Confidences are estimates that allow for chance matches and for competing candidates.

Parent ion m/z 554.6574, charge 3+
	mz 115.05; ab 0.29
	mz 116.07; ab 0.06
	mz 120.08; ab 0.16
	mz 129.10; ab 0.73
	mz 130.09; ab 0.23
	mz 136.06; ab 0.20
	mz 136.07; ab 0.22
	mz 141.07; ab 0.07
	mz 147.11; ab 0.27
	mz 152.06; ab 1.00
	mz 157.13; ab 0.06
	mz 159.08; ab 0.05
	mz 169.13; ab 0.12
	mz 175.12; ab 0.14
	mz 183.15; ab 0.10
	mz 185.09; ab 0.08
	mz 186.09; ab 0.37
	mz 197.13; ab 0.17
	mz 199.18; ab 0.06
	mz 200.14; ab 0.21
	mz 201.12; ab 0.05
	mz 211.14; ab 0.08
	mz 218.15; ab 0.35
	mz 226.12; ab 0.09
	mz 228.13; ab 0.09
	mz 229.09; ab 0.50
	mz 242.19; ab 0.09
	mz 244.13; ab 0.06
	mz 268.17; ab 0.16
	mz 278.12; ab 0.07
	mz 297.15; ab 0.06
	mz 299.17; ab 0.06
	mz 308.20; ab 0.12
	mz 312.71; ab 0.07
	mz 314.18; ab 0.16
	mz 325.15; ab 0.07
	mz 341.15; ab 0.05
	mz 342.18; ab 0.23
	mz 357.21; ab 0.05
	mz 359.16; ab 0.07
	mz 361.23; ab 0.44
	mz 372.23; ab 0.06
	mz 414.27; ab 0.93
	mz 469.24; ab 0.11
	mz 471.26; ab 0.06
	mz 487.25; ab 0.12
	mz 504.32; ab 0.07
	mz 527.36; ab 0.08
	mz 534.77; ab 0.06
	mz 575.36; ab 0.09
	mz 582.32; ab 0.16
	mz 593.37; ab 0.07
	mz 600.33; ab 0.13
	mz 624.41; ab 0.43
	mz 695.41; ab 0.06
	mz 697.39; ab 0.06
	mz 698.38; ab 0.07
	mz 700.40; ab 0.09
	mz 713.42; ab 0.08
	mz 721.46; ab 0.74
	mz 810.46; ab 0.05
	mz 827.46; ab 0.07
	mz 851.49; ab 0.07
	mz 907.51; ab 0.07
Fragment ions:
115.05	b1+
129.10	y1-H2O+
130.09	y1-NH3+
147.11	y1+
169.13	int PV-CO
183.15	int PI-CO
197.13	int PV
200.14	y2-H2O+
201.12	y2-NH3+
211.14	int PI
218.15	y2+
228.13	int NI
229.09	b2+
242.19	int LK
244.13	int KD
268.17	int PVA
308.20	int PPI
312.71	y6++
314.18	a3+
325.15	b3-NH3+
342.18	b3+
357.21	int LKD
359.16	int DKD
361.23	y7++
372.23	int KDK
414.27	y4+
471.26	b8++
487.25	int KDKD
504.32	int PPIPV
527.36	y5+
575.36	int PPIPVA
624.41	y6+
698.38	b6+
721.46	y7+
Ranked matches:
1. [Carbamyl]-ANILKDKDPPIPVAK, probability 99%
Theoretical neutral mass: 1660.9512 Da | Explained intensity: 66% | Protein match: Protein disulfide-isomerase A4 (PDIA4, P13667) | Location: 105-119 | Residues the ladder does not order: L4-D6, K7-D8, P12-V13

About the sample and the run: The sample was taken from Homo sapiens. The sample: material: lung tissue; clinical group: lung squamous cell carcinoma tumor; method: label-free LC-MS/MS, Q Exactive, basic reversed-phase fractionation; fraction: bRPLC fraction 05. Fragmentation by HCD.